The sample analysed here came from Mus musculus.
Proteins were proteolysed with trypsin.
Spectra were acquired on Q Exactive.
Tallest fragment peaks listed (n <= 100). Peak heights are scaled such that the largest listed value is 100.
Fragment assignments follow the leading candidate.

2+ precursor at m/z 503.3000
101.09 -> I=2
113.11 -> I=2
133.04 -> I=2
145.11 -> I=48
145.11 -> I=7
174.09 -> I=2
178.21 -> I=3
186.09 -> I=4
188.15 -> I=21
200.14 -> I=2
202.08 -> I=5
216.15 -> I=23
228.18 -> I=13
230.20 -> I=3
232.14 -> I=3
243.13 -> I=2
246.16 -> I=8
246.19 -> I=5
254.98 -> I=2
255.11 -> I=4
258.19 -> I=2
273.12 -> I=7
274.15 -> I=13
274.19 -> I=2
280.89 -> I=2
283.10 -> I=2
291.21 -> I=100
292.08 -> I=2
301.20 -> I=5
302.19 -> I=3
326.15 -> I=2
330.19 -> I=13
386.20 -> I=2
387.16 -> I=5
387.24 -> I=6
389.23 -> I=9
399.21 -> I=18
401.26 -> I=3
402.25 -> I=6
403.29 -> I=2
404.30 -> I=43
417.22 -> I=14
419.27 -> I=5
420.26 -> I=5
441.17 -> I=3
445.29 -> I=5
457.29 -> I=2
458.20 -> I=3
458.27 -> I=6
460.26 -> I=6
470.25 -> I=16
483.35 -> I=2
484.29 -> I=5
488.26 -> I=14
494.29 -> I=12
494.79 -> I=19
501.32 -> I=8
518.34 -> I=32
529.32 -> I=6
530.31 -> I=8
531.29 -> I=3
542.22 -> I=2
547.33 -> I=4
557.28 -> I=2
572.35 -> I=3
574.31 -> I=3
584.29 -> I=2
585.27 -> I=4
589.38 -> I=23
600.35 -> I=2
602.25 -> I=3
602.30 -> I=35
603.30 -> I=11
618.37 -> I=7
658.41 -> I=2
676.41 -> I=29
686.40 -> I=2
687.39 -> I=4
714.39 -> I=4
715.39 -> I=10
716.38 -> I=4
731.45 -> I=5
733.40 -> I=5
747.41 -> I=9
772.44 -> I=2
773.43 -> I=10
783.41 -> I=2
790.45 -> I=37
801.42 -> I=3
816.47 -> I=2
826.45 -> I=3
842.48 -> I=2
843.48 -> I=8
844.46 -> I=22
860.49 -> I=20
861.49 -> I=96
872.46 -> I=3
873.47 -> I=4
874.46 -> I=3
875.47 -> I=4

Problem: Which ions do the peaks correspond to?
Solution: 291.21 (y1+); 404.30 (y2+); 518.34 (y3+); 589.38 (y4+); 676.41 (y5+); 790.45 (y6+); 216.15 (b1+); 330.19 (b2+); 417.22 (b3+); 488.26 (b4+); 602.30 (b5+); 715.39 (b6+); 274.19 (y1-NH3+); 501.32 (y3-NH3+); 572.35 (y4-NH3+); 658.41 (y5-H2O+); 772.44 (y6-H2O+); 773.43 (y6-NH3+); 399.21 (b3-H2O+); 470.25 (b4-H2O+); 584.29 (b5-H2O+); 585.27 (b5-NH3+); 188.15 (a1+); 302.19 (a2+); 389.23 (a3+); 460.26 (a4+); 574.31 (a5+); 687.39 (a6+); 494.29 (parent-H2O++); 494.79 (parent-NH3++); 174.09 (int. NS-CO); 186.09 (int. AN); 202.08 (int. NS); 255.11 (int. NSA-H2O); 273.12 (int. NSA); 386.20 (int. SANL); 387.16 (int. NSAN); 145.11 (cleaved tag)

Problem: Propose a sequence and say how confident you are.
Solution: [iTRAQ4plex]-ANSANLK[iTRAQ4plex]
Posterior probability: 0.99

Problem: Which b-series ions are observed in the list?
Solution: b1, b2, b3, b4, b5 and b6.

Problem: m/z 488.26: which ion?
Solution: The peak at m/z 488.26 is b4+: the first 4 residues (ANSA), charge 1+.

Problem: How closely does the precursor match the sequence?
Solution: The deviation from the calculated m/z of 503.3002 is -0.4 ppm.